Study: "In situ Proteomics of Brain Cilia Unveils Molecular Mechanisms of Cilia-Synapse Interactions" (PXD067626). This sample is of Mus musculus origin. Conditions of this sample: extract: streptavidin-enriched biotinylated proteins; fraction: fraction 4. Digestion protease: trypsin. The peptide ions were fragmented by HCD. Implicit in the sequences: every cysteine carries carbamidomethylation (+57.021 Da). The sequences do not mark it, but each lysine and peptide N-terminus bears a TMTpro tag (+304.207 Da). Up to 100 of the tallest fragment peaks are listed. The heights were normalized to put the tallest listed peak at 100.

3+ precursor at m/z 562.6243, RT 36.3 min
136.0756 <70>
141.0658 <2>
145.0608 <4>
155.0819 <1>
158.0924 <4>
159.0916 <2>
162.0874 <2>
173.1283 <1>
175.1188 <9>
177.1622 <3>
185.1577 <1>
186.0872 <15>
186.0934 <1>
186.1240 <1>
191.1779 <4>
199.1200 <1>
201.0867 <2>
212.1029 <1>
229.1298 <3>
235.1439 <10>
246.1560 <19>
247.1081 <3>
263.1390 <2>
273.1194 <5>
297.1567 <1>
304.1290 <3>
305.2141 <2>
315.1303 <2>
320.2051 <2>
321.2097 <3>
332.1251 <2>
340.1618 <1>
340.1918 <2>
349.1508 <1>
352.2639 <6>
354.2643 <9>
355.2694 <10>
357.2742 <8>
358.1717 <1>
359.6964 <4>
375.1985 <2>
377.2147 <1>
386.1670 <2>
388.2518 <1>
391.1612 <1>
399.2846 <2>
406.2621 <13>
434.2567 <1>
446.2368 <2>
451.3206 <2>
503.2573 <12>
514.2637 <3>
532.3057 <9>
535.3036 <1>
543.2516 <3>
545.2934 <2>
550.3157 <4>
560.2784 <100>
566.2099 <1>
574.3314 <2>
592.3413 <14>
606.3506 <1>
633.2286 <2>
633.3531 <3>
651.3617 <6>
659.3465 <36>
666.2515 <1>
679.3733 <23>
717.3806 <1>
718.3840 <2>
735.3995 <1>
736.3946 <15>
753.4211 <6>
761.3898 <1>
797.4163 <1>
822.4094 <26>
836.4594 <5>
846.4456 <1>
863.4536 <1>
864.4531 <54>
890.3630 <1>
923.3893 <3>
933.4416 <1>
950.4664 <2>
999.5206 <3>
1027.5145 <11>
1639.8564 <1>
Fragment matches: y1 +R = 175.1188 | y2 +A = 246.1560 | y3 +E = 375.1985 | y4 +A = 446.2368 | y5 +G = 503.2573 | y6 +G = 560.2784 | y7 +V = 659.3465 | y8 +Y = 822.4094 | y9 +Q = 950.4664 | b1 +T = 406.2621 | b2 +W = 592.3413 | b3 +S = 679.3733 | b4 +G = 736.3946 | b5 +Q = 864.4531 | b6 +Y = 1027.5145 | y1-NH3 = 158.0924 | y2-NH3 = 229.1298 | y3-NH3 = 358.1717 | y6-NH3 = 543.2516 | y9-NH3 = 933.4416 | b2-H2O = 574.3314 | b4-H2O = 718.3840 | b5-H2O = 846.4456 | a5 = 836.4594 | a6 = 999.5206 | int. SG = 145.0608 | int. GQ = 186.0872 | int. AE = 201.0867 | int. YV-CO = 235.1439 | int. YV = 263.1390 | int. SGQ = 273.1194 | int. GGAE = 315.1303 | int. GQY = 349.1508 | imm. Y = 136.0756 | imm. W = 159.0916 | intact tag = 305.2141
First choice: TWSGQYVGGAEAR (0.99)
Chemical formula: C68[13C]7H113N19[15N]2O23
Precursor error: +1.0 ppm
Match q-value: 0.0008
Source protein: Streptavidin (P22629)
Protein positions: 115-127
Species: Streptomyces avidinii